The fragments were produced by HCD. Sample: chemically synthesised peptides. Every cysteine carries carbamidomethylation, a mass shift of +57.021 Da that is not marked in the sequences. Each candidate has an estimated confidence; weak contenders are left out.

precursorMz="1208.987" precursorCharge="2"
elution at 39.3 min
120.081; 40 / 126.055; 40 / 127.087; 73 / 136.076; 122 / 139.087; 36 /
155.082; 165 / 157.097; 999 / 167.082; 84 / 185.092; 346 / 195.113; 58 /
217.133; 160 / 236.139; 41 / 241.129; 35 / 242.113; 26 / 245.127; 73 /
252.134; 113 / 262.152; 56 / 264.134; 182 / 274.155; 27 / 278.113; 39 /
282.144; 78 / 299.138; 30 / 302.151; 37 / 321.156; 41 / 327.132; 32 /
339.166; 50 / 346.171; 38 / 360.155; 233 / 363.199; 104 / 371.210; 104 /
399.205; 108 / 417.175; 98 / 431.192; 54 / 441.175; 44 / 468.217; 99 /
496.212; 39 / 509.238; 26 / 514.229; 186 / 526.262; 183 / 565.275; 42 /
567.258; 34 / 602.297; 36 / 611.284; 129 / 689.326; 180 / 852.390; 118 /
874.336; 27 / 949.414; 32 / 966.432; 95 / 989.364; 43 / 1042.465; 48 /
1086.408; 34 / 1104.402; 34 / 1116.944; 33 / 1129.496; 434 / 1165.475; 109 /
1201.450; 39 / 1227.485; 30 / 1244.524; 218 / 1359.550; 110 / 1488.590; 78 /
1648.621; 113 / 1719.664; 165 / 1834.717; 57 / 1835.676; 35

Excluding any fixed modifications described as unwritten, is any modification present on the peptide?
No, nothing to report.

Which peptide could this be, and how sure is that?
SPPGPFDACEDDYNYYYTRS
Estimated confidence: 0.99

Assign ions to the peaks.
157.097 -> a(2); 1129.496 -> y(8); 185.092 -> b(2); 360.155 -> internal PFD; 1244.524 -> y(9); 514.229 -> internal PGPFD; 526.262 -> y(4); 264.134 -> b(3)-H2O; 689.326 -> y(5); 155.082 -> internal PG; 1719.664 -> y(13); 611.284 -> internal PPGPFD; 136.076 -> immonium Y; 852.390 -> y(6); 252.134 -> internal PPG; 1648.621 -> y(12); 1359.550 -> y(10); 1165.475 -> y(19) 2+; 399.205 -> internal PGPF; 363.199 -> y(3); 417.175 -> internal GPFD; 966.432 -> y(7); 167.082 -> b(2)-H2O; 282.144 -> b(3); 1488.590 -> y(11); 127.087 -> internal PG-CO; 245.127 -> y(2)-NH3; 195.113 -> internal PP; 262.152 -> y(2); 431.192 -> internal PFDA; 339.166 -> b(4); 441.175 -> internal YNY; 565.275 -> b(6)-H2O; 321.156 -> b(4)-H2O; 120.081 -> immonium F; 278.113 -> internal YN; 346.171 -> y(3)-NH3; 302.151 -> internal GPF; 1116.944 -> y(18) 2+; 949.414 -> y(7)-NH3; 327.132 -> internal YY; 299.138 -> internal YY-CO; 509.238 -> y(4)-NH3

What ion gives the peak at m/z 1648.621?
The peak at m/z 1648.621 is assigned to y(12), which represents the last 12 residues (CEDDYNYYYTRS), charge 1+.